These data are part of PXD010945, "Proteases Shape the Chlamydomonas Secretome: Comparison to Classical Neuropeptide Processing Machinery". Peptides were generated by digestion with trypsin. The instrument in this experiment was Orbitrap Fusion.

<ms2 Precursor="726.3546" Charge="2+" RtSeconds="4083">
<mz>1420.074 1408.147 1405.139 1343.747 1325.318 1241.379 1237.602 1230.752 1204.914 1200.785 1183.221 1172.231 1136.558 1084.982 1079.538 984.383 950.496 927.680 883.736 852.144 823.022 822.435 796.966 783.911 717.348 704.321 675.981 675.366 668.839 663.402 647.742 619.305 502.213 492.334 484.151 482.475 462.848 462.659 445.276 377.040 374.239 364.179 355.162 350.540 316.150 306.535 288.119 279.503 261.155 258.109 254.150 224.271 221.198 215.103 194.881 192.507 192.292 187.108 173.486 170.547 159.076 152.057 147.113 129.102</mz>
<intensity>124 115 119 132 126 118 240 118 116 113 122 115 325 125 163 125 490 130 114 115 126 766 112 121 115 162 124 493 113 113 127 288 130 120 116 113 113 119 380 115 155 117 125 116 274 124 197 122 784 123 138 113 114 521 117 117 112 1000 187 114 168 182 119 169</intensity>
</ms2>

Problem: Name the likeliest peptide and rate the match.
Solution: DVTGEQFTEAINK
Certainty: 99%

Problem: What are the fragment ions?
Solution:
129.102,y1-H2O
147.113,y1
159.076,int TG
187.108,a2
215.103,b2
258.109,int EQ
261.155,y2
288.119,int TGE
316.150,b3
355.162,b4-H2O
374.239,y3
445.276,y4
502.213,b5
619.305,y11²⁺
668.839,y12²⁺
675.366,y6
717.348,precursor-H2O²⁺
822.435,y7
950.496,y8
1079.538,y9
1136.558,y10
1237.602,y11

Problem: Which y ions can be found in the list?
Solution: y1, y2, y3, y4, y6, y7, y8, y9, y10, y11 and y12.

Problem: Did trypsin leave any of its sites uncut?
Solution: No, none.